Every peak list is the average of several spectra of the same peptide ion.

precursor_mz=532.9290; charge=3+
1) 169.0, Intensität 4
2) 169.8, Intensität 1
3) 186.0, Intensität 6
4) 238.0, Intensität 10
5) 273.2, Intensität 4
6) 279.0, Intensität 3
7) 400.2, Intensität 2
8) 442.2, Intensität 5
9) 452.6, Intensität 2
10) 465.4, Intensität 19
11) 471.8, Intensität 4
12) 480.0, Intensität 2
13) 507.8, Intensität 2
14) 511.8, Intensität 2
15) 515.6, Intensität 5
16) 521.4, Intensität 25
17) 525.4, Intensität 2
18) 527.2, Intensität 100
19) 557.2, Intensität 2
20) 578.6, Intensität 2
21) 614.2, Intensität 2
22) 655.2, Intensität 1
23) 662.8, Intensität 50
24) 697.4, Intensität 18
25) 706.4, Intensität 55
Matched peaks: {"169.0": "b2-17", "186.0": "b2", "273.2": "b3", "511.8": "b10-18^2", "527.2": "p-18^3", "557.2": "y5", "578.6": "y10^2", "614.2": "y11^2", "662.8": "y12^2", "697.4": "y13-18^2", "706.4": "y13^2"}
Candidates, best first:
1. GQSPANNENKPPTSR (99%)
Mods: none
Formula: C64H105N23O25
Matched intensity: 74%
Order taken from the database: G1-Q2, N6-K10, P11-R15

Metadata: The sample under study is from Danio rerio. MS2 fragmentation method: CID. Fragment m/z values are accurate only to about 0.5.